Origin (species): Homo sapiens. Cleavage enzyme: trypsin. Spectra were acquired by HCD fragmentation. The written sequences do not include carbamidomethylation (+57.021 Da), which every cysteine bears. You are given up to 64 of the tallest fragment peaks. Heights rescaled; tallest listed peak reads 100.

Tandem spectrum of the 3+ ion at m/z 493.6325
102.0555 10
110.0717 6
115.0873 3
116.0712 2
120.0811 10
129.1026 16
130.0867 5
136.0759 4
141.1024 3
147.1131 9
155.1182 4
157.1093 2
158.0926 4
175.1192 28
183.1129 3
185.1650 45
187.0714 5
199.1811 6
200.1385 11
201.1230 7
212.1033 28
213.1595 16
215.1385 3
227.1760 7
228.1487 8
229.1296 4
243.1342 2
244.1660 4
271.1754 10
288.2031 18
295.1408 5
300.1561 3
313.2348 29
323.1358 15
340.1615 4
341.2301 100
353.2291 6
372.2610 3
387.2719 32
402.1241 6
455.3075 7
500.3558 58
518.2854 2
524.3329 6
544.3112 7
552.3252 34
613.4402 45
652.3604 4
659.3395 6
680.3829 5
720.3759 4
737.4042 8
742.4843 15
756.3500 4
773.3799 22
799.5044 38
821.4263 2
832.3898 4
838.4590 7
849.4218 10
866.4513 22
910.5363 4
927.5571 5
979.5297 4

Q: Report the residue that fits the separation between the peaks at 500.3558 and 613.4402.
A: The gap amounts to 113.0844; the matching residue is leucine or isoleucine (L/I) at residue mass 113.0841.

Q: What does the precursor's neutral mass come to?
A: 1477.876 Da = 3 × (m/z − 1.00728).

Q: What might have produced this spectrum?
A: RAIPNQGEILVIR (high, 99%)

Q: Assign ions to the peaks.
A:
mz,ion
102.0555,imm E
157.1093,y1-H2O
158.0926,y1-NH3
175.1192,y1
185.1650,internal LV-CO
187.0714,internal GE
199.1811,internal IL-CO
212.1033,internal PN
213.1595,internal LV
215.1385,internal EI-CO
227.1760,internal IL
228.1487,b2
243.1342,internal EI
271.1754,y2-NH3
288.2031,y2
300.1561,internal GEI
313.2348,a3
340.1615,internal PNQ
341.2301,b3
387.2719,y3
500.3558,y4
524.3329,a5
552.3252,b5
613.4402,y5
680.3829,b6
720.3759,b7-NH3
737.4042,b7
742.4843,y6
799.5044,y7
838.4590,a8
849.4218,b8-NH3
866.4513,b8
910.5363,y8-NH3
927.5571,y8
979.5297,b9

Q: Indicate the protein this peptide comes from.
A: Dynamin-2 (DNM2, P50570), residues 510 to 522.